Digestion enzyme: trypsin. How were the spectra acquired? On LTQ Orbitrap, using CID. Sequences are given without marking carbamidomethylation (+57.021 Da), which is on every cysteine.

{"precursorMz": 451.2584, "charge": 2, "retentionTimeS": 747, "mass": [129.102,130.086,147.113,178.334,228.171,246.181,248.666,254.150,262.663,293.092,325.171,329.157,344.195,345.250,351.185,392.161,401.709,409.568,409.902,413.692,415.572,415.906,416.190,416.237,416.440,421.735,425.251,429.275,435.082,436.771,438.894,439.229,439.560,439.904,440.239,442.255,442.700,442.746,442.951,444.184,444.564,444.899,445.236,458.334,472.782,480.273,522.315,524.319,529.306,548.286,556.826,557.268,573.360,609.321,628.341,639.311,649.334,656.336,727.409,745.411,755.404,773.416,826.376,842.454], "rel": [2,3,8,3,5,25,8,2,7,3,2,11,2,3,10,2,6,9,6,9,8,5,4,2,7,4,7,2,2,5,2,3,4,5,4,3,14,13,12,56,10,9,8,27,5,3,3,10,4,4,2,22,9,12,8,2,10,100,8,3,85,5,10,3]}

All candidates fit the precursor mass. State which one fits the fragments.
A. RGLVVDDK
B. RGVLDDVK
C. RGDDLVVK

The answer is RGDDLVVK, option C. How many b and y ions match? 3 for A, 5 for B and 11 for C.

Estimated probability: 0.99
Fragment ions: {"y1-H2O": 129.102, "y1-NH3": 130.086, "y1": 147.113, "y2-H2O": 228.171, "y2": 246.181, "b3": 329.157, "y3": 345.250, "a4": 416.190, "parent-H2O^2": 442.255, "parent-NH3^2": 442.746, "b4": 444.184, "y4": 458.334, "b5": 557.268, "y5": 573.360, "a6": 628.341, "b6-NH3": 639.311, "b6": 656.336, "a7": 727.409, "y7": 745.411, "b7": 755.404}